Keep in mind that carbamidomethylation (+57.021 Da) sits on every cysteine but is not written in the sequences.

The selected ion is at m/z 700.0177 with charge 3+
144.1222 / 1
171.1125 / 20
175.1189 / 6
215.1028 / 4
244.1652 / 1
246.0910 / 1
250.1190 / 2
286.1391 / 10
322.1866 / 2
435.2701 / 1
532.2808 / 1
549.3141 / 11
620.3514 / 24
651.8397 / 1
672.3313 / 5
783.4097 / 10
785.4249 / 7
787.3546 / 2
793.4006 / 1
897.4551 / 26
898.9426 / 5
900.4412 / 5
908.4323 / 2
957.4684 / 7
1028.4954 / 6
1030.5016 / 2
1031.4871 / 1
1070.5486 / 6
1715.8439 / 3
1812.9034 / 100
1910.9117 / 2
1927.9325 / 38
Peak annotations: y1 +R 175.1189 | y2 +F 322.1866 | y3 +I 435.2701 | y4 +N 549.3141 | y5 +A 620.3514 | y6 +Y 783.4097 | y7 +N 897.4551 | y8 +M 1028.4954 | y14 1715.8439 | y15 +P 1812.9034 | y16 +D 1927.9325 | b2 +AV 171.1125 | b3 +D 286.1391 | b9 957.4684 | b10 +I 1070.5486 | y16-NH3 1910.9117 | internal VD 215.1028 | internal MN 246.0910 | internal PTTRSE 672.3313
Peptide call: AVDPTTRSEIMNYANIFR, 0.99
Precursor error: -0.0 ppm
Precursor neutral mass: 2097.031 Da
Order not shown by the fragments: A1-V2, T5-E9

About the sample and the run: The sample analysed here came from Nitrososphaera viennensis EN76. Sample conditions: strain: EN76; material: cells; treatment: copper limitation (TETA chelator); time: 13 days; extract: TRIzol protein extract. The proteins had been digested by trypsin. Run on Q Exactive Plus. Fragment peaks have been charge-reduced to 1+ wherever their charge could be determined.